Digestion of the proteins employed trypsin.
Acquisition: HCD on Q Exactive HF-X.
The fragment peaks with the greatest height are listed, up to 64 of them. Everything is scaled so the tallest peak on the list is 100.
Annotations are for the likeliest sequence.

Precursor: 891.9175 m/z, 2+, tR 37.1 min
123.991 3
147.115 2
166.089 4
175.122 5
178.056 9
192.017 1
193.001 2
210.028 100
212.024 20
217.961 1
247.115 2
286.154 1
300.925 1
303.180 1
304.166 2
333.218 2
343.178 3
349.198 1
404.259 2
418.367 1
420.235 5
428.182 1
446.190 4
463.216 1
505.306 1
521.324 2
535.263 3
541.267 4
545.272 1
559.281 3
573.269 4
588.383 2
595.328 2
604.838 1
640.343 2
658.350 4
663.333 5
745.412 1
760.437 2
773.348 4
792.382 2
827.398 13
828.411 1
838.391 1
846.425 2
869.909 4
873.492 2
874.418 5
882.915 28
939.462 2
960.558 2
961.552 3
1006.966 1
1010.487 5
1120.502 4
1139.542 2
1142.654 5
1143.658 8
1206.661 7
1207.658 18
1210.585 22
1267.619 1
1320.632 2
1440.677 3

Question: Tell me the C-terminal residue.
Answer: Arginine [R].

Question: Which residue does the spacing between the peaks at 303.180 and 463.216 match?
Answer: Observed 160.036, residue mass 160.031, matched to cysteine (C) with carbamidomethylation.

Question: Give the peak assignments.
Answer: 175.12 is y1; 286.15 is y2-NH3; 303.18 is y2; 343.18 is b3; 446.19 is y3-NH3; 463.22 is y3; 545.27 is a5; 573.27 is b5; 663.33 is y5; 773.35 is b7; 792.38 is y6; 827.40 is y14++; 882.92 is precursor-H2O++; 939.46 is y7; 1010.49 is y8; 1120.50 is b10; 1139.54 is y9; 1210.59 is y10; 1320.63 is b12; 1440.68 is y12

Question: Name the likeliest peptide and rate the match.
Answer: EGRTEAEAFETVC[+57.0215]QR - very strong

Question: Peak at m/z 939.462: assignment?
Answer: The ion y7 accounts for m/z 939.462: the last 7 residues (FETVCQR), charge 1+.

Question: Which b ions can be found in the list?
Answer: b3, b5, b7, b10 and b12.

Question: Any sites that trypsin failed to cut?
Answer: 1 found, after R3.